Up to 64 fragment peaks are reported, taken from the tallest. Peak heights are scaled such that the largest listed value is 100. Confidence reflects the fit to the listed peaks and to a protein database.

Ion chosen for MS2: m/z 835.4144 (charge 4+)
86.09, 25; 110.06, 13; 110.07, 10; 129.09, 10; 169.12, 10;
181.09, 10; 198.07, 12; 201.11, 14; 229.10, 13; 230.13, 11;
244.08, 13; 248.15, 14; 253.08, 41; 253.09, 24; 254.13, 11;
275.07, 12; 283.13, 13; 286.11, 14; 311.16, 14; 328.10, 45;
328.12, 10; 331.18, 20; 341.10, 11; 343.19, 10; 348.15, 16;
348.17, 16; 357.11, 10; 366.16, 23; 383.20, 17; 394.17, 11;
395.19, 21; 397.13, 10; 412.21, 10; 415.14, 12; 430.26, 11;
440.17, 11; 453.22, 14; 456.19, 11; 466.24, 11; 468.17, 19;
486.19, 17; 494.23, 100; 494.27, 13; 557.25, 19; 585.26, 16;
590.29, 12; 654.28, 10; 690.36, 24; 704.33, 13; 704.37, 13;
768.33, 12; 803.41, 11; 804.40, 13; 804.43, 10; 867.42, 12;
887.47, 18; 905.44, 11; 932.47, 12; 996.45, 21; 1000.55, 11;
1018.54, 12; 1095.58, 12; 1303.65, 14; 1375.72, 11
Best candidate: HDIQPVNTINNGAIASIPDDSAVEVNC[+57.0215]VM[+15.9949]TK (prob. 0.90)
Monoisotopic mass: 3337.5919 Da
Mass error: +11.0 ppm
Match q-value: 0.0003
Source protein: Probable 6-phospho-beta-glucosidase (licH, P46320)
Order not fixed by the main ion series: H1-D2, I3-Q4, P5-V6, N10-G12, A13-V23, N26-C27, M29-K31
What each peak is:
86.09, 25 (?); 110.06, 13 (?); 110.07, 10 (?); 129.09, 10 (?); 169.12, 10 (?);
181.09, 10 (?); 198.07, 12 (?); 201.11, 14 (?); 229.10, 13 (?); 230.13, 11 (?);
244.08, 13 (?); 248.15, 14 (?); 253.08, 41 (?); 253.09, 24 (b2+); 254.13, 11 (?);
275.07, 12 (?); 283.13, 13 (?); 286.11, 14 (?); 311.16, 14 (?); 328.10, 45 (?);
328.12, 10 (?); 331.18, 20 (?); 341.10, 11 (?); 343.19, 10 (?); 348.15, 16 (?);
348.17, 16 (b3-H2O+); 357.11, 10 (?); 366.16, 23 (?); 383.20, 17 (?); 394.17, 11 (?);
395.19, 21 (y3+); 397.13, 10 (?); 412.21, 10 (?); 415.14, 12 (internal PDDS); 430.26, 11 (y4-CH4SO+);
440.17, 11 (?); 453.22, 14 (?); 456.19, 11 (?); 466.24, 11 (?); 468.17, 19 (?);
486.19, 17 (internal PDDSA); 494.23, 100 (b4+); 494.27, 13 (y4+); 557.25, 19 (?); 585.26, 16 (?);
590.29, 12 (y5-CH4SO+); 654.28, 10 (?); 690.36, 24 (b6+); 704.33, 13 (?); 704.37, 13 (?);
768.33, 12 (y6+); 803.41, 11 (y7-CH4SO+); 804.40, 13 (b7+); 804.43, 10 (?); 867.42, 12 (y7+);
887.47, 18 (?); 905.44, 11 (b8+); 932.47, 12 (?); 996.45, 21 (y8+); 1000.55, 11 (?);
1018.54, 12 (b9+); 1095.58, 12 (?); 1303.65, 14 (b12+); 1375.72, 11 (?)

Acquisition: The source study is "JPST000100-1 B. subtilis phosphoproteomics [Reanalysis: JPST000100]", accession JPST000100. The analysed material came from Bacillus subtilis. Conditions of this sample: extract: phosphopeptide enrichment. The peptides come from proteins digested with trypsin. The mass spectrometer used for acquisition was TripleTOF 5600.